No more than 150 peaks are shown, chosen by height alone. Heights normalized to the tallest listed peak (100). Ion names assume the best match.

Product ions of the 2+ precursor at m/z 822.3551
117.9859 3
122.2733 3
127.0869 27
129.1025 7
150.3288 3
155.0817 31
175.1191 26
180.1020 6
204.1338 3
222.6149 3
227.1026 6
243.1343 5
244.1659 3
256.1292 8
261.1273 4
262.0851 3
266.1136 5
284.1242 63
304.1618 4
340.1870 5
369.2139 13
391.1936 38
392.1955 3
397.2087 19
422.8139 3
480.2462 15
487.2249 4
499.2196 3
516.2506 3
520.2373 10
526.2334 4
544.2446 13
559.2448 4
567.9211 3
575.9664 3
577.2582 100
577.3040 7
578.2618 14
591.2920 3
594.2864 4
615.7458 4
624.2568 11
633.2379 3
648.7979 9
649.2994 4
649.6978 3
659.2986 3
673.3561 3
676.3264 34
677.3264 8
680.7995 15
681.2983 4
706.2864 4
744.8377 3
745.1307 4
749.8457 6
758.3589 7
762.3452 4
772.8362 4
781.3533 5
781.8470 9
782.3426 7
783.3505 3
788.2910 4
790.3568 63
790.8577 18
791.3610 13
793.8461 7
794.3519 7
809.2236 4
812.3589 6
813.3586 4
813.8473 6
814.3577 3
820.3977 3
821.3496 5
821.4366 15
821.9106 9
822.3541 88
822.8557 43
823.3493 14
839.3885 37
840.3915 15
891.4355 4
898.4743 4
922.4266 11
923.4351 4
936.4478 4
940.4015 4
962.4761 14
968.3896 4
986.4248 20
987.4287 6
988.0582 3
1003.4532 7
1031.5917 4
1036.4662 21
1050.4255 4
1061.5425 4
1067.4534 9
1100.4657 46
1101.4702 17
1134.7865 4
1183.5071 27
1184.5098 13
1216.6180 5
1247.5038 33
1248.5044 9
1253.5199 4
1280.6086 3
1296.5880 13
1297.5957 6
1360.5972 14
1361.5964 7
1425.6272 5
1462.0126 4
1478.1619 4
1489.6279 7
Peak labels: 127.0869 a2, 155.0817 b2, 175.1191 y1, 227.1026 PE internal, 243.1343 EL internal, 256.1292 a3, 261.1273 LM(+15.99) internal, 262.0851 M(+15.99)N internal, 266.1136 b3-H2O, 284.1242 b3, 304.1618 y2, 340.1870 PEL internal, 369.2139 a4, 391.1936 y3, 392.1955 y3 13C, 397.2087 b4, 480.2462 b5-CH4SO, 487.2249 PELM(+15.99) internal, 516.2506 a5, 520.2373 y4, 526.2334 b5-H2O, 544.2446 b5, 559.2448 y5-H2O, 577.2582 y5, 578.2618 y5 13C, 594.2864 b6-CH4SO, 615.7458 y10-NH3 2+, 624.2568 y10 2+, 648.7979 y11-CH4SO 2+, 649.2994 y11-CH4SO 2+ 13C, 659.2986 y6-NH3, 676.3264 y6, 677.3264 y6 13C, 680.7995 y11 2+, 681.2983 y11 2+ 13C, 788.2910 b7-NH3, 790.3568 precursor-CH4SO 2+, 790.8577 precursor-CH4SO 2+ 13C, 791.3610 precursor-CH4SO 2+ 13C2, 793.8461 y13 2+, 794.3519 y13 2+ 13C, 813.8473 precursor-NH3 2+, 822.3541 precursor 2+, 822.8557 precursor 2+ 13C, 839.3885 y7, 840.3915 y7 13C, 922.4266 y8-CH4SO, 923.4351 y8-CH4SO 13C, 968.3896 b8, 986.4248 y8, 987.4287 y8 13C, 1003.4532 b9-CH4SO, 1036.4662 y9-CH4SO, 1050.4255 b9-NH3, 1067.4534 b9, 1100.4657 y9, 1101.4702 y9 13C, 1183.5071 y10-CH4SO, 1184.5098 y10-CH4SO 13C, 1247.5038 y10, 1248.5044 y10 13C, 1253.5199 b11, 1296.5880 y11-CH4SO, 1297.5957 y11-CH4SO 13C, 1360.5972 y11, 1361.5964 y11 13C, 1425.6272 y12-CH4SO, 1489.6279 y12
Shortlist:
- GPELM(+15.99)NM(+15.99)YVGESER | 99%
Modified residues: oxidation on M5 and oxidation on M7
Elemental formula: C67H106N18O26S2
Monoisotopic mass: 1642.6967 Da
Error: -0.6 ppm
Explained intensity: 82%
Neutral mass: 1642.696 Da
Residues whose order the peaks leave open: none

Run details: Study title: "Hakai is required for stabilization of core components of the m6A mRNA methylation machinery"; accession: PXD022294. Source species: Drosophila melanogaster. Experimental condition: strain: S2R+; material: cells; genotype: control knockdown (lacZ dsRNA). Protein cleavage by trypsin. Instrument: Q Exactive Plus (fragmentation by HCD).